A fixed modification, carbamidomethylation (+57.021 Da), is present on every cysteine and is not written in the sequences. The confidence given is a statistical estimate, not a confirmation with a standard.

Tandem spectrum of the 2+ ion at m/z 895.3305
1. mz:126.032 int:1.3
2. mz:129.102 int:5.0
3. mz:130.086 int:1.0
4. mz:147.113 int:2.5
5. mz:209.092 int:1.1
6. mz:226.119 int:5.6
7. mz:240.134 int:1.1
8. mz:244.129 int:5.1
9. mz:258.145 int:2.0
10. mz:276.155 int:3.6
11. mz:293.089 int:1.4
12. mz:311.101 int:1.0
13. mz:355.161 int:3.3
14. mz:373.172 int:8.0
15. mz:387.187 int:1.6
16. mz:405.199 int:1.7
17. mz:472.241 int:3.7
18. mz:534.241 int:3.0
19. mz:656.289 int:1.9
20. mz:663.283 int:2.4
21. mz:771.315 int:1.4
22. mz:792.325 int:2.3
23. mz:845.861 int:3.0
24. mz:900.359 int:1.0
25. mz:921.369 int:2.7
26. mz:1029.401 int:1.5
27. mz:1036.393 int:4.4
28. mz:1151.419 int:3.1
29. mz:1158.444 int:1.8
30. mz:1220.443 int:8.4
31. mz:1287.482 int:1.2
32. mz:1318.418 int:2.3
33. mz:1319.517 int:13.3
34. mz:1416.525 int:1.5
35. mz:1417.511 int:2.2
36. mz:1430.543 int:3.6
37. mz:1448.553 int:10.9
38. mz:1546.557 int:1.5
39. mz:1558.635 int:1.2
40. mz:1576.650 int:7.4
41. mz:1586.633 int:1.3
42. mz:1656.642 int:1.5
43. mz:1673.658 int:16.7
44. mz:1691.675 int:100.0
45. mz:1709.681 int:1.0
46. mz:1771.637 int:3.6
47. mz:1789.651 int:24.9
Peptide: DKEVS[Phospho]DDEEEEEEK
Conf.: firm, 99%
Modified residues: phosphorylation on S5
Calculated monoisotopic mass: 1788.6462 Da
Precursor error: +0.1 ppm
Intensity explained: 49%
Backbone bonds with an ion: 12 of 13
From protein: Histidine kinase/HSP90-like ATPase domain-containing protein (A0A913WZW4)
Protein positions: 226-239
Protein's organism: Exaiptasia diaphana
Measured neutral mass: 1788.646 Da
Order not shown by the fragments: D1-K2
Peak identities: 129.102 = y1-H2O | 130.086 = y1-NH3 | 147.113 = y1 | 226.119 = b2-H2O | 244.129 = b2 | 258.145 = y2-H2O | 276.155 = y2 | 355.161 = b3-H2O | 373.172 = b3 | 387.187 = y3-H2O | 405.199 = y3 | 472.241 = b4 | 534.241 = y4 | 656.289 = b6-H3PO4 | 663.283 = y5 | 771.315 = b7-H3PO4 | 792.325 = y6 | 900.359 = b8-H3PO4 | 921.369 = y7 | 1029.401 = b9-H3PO4 | 1036.393 = y8 | 1151.419 = y9 | 1158.444 = b10-H3PO4 | 1220.443 = y10-H3PO4 | 1287.482 = b11-H3PO4 | 1318.418 = y10 | 1319.517 = y11-H3PO4 | 1416.525 = b12-H3PO4 | 1448.553 = y12-H3PO4 | 1576.650 = y13-H3PO4 | 1789.651 = precursor

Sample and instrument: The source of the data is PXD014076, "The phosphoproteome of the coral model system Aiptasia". The specimen is from Exaiptasia diaphana. Enzymatic digestion was performed using trypsin. Fragment peaks have been charge-reduced to 1+ wherever their charge could be determined.